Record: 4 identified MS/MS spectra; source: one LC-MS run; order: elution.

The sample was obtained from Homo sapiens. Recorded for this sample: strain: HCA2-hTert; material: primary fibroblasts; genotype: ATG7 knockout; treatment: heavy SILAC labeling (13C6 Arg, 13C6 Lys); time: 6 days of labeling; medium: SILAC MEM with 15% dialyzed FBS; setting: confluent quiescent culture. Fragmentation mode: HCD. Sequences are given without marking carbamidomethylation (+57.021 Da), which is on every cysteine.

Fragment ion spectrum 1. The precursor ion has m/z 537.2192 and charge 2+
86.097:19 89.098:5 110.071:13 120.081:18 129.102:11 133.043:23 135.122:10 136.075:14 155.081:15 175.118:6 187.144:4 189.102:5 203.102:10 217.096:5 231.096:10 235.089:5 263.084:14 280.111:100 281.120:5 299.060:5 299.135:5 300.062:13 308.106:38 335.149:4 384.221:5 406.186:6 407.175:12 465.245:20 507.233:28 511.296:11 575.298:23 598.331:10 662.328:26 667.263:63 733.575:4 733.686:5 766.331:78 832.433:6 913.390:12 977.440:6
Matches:
#1 CFVCTACR (almost certain, 99%)
Molecular formula: C42H68N14O13S3
Protein: Four and a half LIM domains protein 2 (FHL2, Q14192)
Peak labels:
120.081 imm(F)
133.043 a(1)
175.118 y(1)
280.111 a(2)
308.106 b(2)
335.149 y(2)
406.186 y(3)
407.175 b(3)
507.233 y(4)
667.263 y(5)
766.331 y(6)

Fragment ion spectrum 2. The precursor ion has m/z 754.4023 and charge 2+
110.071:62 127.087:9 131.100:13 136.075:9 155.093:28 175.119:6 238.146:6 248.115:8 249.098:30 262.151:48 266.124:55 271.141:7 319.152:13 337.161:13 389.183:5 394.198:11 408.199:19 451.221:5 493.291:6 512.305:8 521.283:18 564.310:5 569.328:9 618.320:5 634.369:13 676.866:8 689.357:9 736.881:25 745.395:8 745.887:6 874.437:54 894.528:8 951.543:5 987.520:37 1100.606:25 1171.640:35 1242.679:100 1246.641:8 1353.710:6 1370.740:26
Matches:
#1 HQAALLGQALQDSR (almost certain, 99%)
Molecular formula: C63H106N22O21
Protein: Thioredoxin reductase 1, cytoplasmic (TXNRD1, Q16881)
Peak labels:
110.071 imm(H)
175.119 y(1)
248.115 b(2)-H2O
249.098 b(2)-NH3
262.151 y(2)
266.124 b(2)
271.141 int QAA
319.152 b(3)-H2O
337.161 b(3)
408.199 b(4)
493.291 a(5)
521.283 b(5)
618.320 y(5)
634.369 b(6)
676.866 y(13)-H2O^2+
689.357 y(6)
745.395 prec-H2O^2+
745.887 prec-NH3^2+
874.437 y(8)
987.520 y(9)
1100.606 y(10)
1171.640 y(11)
1242.679 y(12)
1353.710 y(13)-NH3
1370.740 y(13)

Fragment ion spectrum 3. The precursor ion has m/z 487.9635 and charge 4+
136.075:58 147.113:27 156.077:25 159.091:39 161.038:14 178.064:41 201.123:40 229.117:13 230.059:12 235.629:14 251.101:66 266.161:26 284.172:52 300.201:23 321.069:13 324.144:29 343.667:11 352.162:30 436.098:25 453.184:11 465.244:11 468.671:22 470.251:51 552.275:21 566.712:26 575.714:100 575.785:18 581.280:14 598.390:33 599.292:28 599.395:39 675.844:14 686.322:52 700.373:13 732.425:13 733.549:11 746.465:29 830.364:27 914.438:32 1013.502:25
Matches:
#1 CCDYSLHVDISEWHK (almost certain, 99%)
Molecular formula: C84H121N23O27S2
Protein: Dihydropyrimidinase-related protein 2 (DPYSL2, Q16555)
Peak labels:
136.075 imm(Y)
147.113 y(1)
159.091 imm(W)
201.123 int SL
229.117 int DI
235.629 y(3)^2+
251.101 int YS
266.161 y(2)-H2O
284.172 y(2)
321.069 b(2)
324.144 int WH
343.667 y(5)^2+
352.162 int HVD
436.098 b(3)
465.244 int LHVD
468.671 b(7)^2+
470.251 y(3)
566.712 b(9)-H2O^2+
575.714 b(9)^2+
575.785 y(9)^2+
581.280 y(4)-H2O
599.292 y(4)
675.844 y(11)^2+
686.322 y(5)
914.438 y(7)
1013.502 y(8)

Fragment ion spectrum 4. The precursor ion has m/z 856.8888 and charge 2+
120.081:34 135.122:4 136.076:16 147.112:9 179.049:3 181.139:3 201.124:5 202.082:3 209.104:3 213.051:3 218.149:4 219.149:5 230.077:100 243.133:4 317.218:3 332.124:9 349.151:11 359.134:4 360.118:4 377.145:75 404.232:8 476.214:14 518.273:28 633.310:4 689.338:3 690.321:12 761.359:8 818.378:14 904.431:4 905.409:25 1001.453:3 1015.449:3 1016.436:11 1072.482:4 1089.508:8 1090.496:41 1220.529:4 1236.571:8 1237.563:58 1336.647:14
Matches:
#1 DNFVFGQSGAGN[Deamidated]NWAK (highly likely, 95%)
Molecular formula: C76H105N21O25
Peak labels:
120.081 imm(F)
147.112 y(1)
201.124 y(2)-NH3
202.082 a(2)
213.051 b(2)-NH3
218.149 y(2)
230.077 b(2)
349.151 a(3)
359.134 b(3)-H2O
360.118 b(3)-NH3
377.145 b(3)
404.232 y(3)
476.214 b(4)
518.273 y(4)
690.321 y(6)
761.359 y(7)
818.378 y(8)
905.409 y(9)
1015.449 y(10)-H2O
1016.436 y(10)-NH3
1072.482 y(11)-H2O
1090.496 y(11)
1220.529 y(12)-NH3
1237.563 y(12)